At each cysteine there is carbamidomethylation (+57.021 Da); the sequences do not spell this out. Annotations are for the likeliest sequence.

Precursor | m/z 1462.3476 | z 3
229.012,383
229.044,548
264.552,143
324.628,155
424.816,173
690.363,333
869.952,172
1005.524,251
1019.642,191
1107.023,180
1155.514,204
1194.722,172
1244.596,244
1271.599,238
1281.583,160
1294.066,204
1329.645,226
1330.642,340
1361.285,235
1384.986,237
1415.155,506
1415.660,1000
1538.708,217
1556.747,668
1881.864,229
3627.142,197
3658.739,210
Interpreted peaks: y12 = 1329.645 | y26²⁺ = 1415.155 | b5 = 690.363 | b8 +ISD = 1005.524 | b10 +EH = 1271.599 | b13 +GID = 1556.747 | b19²⁺ = 1107.023 | b23²⁺ = 1294.066 | b13-H2O = 1538.708 | y12 isotope = 1330.642 | y26²⁺ isotope = 1415.660
Call: KFWEVISDEHGIDPTGTYHGDSDLQLDRISVYYNEATGG
Est. probability: 60%
Measured neutral mass: 4384.021 Da

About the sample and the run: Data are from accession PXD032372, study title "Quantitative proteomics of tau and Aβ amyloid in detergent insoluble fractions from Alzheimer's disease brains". Origin (species): Homo sapiens. Sample details: material: frontal cortex; clinical group: Alzheimer's disease. Digestion protease: Lys-N. For these measurements the instrument was Orbitrap Eclipse and fragmentation was done by HCD.